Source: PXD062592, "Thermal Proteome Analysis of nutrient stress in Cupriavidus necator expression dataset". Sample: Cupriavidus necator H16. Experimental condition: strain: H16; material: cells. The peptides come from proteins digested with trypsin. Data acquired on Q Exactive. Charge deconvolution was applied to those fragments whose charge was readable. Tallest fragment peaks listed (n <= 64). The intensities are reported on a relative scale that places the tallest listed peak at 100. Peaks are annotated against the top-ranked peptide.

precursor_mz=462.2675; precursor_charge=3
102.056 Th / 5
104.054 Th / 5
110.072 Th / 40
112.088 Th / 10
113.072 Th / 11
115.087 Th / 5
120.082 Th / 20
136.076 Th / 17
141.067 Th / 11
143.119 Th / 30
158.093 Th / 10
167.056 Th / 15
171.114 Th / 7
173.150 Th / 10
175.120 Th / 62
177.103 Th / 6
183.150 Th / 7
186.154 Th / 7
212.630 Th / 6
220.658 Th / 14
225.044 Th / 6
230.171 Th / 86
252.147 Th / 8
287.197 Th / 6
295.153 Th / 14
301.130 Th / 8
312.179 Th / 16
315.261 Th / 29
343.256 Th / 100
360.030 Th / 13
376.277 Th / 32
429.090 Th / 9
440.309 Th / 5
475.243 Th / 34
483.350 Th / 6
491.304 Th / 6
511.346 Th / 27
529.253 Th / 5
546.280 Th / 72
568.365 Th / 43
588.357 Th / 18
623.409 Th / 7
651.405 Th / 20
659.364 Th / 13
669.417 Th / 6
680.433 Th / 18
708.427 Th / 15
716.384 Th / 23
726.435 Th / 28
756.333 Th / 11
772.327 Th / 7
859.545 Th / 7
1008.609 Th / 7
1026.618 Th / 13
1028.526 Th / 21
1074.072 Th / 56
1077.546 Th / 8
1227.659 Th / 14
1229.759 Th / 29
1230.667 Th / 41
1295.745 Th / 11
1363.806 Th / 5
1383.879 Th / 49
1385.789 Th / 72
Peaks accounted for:
175.12,y1 +R
312.18,y2 +H
475.24,y3 +Y
546.28,y4 +A
659.36,y5 +L
716.38,y6 +G
343.26,b1 +(tmt)-I
440.31,b2 +P
511.35,b3 +A
568.37,b4 +G
669.42,b5 +T
726.44,b6 +G
158.09,y1-NH3
295.15,y2-NH3
529.25,y4-NH3
651.41,b5-H2O
708.43,b6-H2O
315.26,a1
483.35,a3
143.12,internal GL-CO
171.11,internal GL
301.13,internal YH
110.07,Imm-H
112.09,Imm-R-NH3
136.08,Imm-Y
230.17,intact tag
Plausible peptides:
1. (tmt)-IPAGTGLAYHR (confident, 99%)
Molecular formula: C60[13C]4H102N17[15N]O16
Calculated monoisotopic mass: 1383.7826 Da
Explained intensity: 55%
Cleavages seen: 10 of 10
Organism: Cupriavidus necator